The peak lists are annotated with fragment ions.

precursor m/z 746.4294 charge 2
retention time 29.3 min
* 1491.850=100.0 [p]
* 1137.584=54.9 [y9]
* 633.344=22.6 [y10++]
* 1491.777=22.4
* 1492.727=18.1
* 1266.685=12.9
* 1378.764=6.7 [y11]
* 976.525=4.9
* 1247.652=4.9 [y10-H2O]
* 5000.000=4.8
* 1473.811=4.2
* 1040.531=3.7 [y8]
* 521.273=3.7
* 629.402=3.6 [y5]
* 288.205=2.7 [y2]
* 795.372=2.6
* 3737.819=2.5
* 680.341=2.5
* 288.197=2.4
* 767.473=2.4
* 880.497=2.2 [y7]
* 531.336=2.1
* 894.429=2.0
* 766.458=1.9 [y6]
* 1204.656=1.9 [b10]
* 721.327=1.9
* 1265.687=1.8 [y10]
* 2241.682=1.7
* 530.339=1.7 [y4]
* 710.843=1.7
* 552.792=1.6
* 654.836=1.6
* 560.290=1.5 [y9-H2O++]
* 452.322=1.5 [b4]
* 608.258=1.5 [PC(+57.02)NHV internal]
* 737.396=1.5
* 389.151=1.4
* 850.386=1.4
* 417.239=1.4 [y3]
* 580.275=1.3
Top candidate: IIKPC(+57.02)NHVLEIR
Confidence: very high, 99%
Mods: carbamidomethylation on C5 | Theoretical neutral mass: 1490.8392 Da | Precursor mass error: +3.4 ppm | Share of listed intensity explained: 68% | Backbone bonds with an ion: 10 of 11 | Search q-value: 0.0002 | Observed mass: 1490.844 Da | Order not fixed by the main ion series: I11-R12

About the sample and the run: The sample was prepared from Adineta vaga. Conditions of this sample: material: whole animal soluble protein extract. Proteins were subjected to digestion with trypsin. Mass spectrometer: timsTOF Pro.